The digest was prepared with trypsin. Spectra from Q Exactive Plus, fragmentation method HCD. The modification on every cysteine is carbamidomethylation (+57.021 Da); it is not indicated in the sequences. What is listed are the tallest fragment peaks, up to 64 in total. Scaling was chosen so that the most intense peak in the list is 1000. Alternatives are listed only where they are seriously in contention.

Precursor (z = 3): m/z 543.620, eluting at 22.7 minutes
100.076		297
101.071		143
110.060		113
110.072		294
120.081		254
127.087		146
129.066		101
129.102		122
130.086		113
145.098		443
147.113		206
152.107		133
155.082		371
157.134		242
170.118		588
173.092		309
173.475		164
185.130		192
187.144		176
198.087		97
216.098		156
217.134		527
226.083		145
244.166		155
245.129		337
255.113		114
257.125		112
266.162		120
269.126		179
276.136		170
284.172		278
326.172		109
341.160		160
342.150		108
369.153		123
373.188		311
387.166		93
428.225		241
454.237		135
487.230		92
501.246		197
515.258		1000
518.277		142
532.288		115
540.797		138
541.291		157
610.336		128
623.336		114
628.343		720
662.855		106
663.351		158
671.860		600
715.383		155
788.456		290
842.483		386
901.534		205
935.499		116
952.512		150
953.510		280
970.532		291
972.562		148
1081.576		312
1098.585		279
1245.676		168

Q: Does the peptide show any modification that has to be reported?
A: Yes - hydroxyisobutyrylation on K8.

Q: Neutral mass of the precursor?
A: By the relation M = (m/z − 1.00728) × 3, M is 1627.838 Da.

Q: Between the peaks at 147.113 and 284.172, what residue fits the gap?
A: The observed gap, 137.059, agrees with the residue mass of histidine (H), 137.059.

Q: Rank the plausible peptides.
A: ATNPFQQK[+86.0368]LSGSHK (prob. 0.90)

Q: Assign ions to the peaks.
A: 147.11 = y1 | 284.17 = y2 | 428.23 = y4 | 515.26 = y5 | 628.34 = y6 | 842.48 = y7 | 970.53 = y8 | 1098.59 = y9 | 623.34 = y10++ | 671.86 = y11++ | 173.09 = b2 | 129.10 = y1-H2O | 130.09 = y1-NH3 | 266.16 = y2-H2O | 610.34 = y6-H2O | 953.51 = y8-NH3 | 1081.58 = y9-NH3 | 540.80 = y9-H2O++ | 541.29 = y9-NH3++ | 662.86 = y11-H2O++ | 663.35 = y11-NH3++ | 155.08 = b2-H2O | 269.13 = b3-H2O | 145.10 = a2 | 198.09 = internal TN-H2O | 216.10 = internal TN | 217.13 = internal PF-CO | 245.13 = internal PF | 257.13 = internal QQ | 276.14 = internal FQ | 369.15 = internal SGSH | 373.19 = internal PFQ | 487.23 = internal NPFQ | 501.25 = internal PFQQ | 715.38 = internal PFQQK[+86.0368] | 101.07 = imm(Q) | 110.07 = imm(H) | 120.08 = imm(F)

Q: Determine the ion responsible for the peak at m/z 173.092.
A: m/z 173.092: b2, the first 2 residues (AT), charge 1+.

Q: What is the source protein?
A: Protein tweety homolog 3 (Ttyh3, Q6P5F7), residues 303 to 316.